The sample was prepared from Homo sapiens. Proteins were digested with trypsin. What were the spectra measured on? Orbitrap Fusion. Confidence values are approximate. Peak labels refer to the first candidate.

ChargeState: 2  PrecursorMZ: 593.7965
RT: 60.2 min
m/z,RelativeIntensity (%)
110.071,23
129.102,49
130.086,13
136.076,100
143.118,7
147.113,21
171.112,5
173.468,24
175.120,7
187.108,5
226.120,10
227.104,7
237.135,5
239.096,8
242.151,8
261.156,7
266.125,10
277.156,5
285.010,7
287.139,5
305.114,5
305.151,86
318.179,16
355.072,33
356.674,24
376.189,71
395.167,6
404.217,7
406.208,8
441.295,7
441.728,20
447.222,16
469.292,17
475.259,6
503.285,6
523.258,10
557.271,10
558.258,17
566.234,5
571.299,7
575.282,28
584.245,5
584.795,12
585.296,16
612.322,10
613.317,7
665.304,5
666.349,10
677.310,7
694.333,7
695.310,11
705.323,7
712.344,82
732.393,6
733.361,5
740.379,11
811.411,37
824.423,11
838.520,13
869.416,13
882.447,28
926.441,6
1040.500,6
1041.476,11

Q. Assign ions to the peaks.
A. [(110.07, "imm. H"), (129.10, "y1-H2O"), (130.09, "y1-NH3"), (136.08, "imm. Y"), (143.12, "internal AV-CO"), (147.11, "y1"), (171.11, "internal AV"), (237.14, "internal VH"), (261.16, "y2"), (266.13, "internal HQ"), (277.16, "a2"), (287.14, "b2-H2O"), (305.15, "b2"), (318.18, "y3"), (356.67, "y6^2"), (376.19, "b3"), (395.17, "internal HQE"), (406.21, "y7^2"), (441.73, "y8^2"), (447.22, "y4"), (475.26, "b4"), (523.26, "y9^2"), (557.27, "y5-H2O"), (558.26, "y5-NH3"), (575.28, "y5"), (584.80, "precursor-H2O^2"), (585.30, "precursor-H2O^2+i"), (612.32, "b5"), (694.33, "y6-H2O"), (695.31, "y6-NH3"), (712.34, "y6"), (740.38, "b6"), (811.41, "y7"), (869.42, "b7"), (882.45, "y8"), (926.44, "b8")]

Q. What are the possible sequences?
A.
  (+27.99)-LYAVHQEGNK (highly likely, 90%)